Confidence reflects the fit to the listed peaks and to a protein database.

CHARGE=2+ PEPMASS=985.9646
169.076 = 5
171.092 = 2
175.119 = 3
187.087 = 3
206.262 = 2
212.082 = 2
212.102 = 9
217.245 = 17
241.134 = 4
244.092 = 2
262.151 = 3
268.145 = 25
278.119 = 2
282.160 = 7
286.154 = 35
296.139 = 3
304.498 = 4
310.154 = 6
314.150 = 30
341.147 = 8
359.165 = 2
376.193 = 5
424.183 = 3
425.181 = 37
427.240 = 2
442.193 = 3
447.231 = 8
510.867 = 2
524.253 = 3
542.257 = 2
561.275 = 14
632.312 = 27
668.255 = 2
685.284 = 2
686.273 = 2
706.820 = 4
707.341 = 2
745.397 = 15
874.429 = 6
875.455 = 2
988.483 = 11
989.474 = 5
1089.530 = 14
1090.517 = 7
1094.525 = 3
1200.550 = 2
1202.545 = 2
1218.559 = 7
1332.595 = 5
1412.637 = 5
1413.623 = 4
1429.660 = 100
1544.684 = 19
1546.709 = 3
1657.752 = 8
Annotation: 175.119 = y1, 212.102 = internal PN, 244.092 = internal NE, 262.151 = y2, 286.154 = a2, 296.139 = b2-H2O, 314.150 = b2, 341.147 = internal PNE, 359.165 = y3-NH3, 376.193 = y3, 427.240 = b3, 442.193 = internal PNET, 447.231 = y4, 524.253 = b4-H2O, 542.257 = b4, 561.275 = y5, 632.312 = y6, 706.820 = y13-NH3^2, 745.397 = y7, 874.429 = y8, 988.483 = y9, 1089.530 = y10, 1200.550 = y11-H2O, 1218.559 = y11, 1332.595 = y12, 1412.637 = y13-NH3, 1429.660 = y13, 1544.684 = y14, 1657.752 = y15
Candidate: [+27.9949]-VWLDPNETNEIANANSR 0.75

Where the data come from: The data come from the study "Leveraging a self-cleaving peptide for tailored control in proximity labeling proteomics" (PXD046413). Species: Homo sapiens. Experimental condition: material: cells; extract: streptavidin pull-down of biotinylated proteins. Peptides were generated by digestion with trypsin. Instrument | Q Exactive HF. Where isotope peaks gave a fragment's charge, it was converted to its singly charged m/z.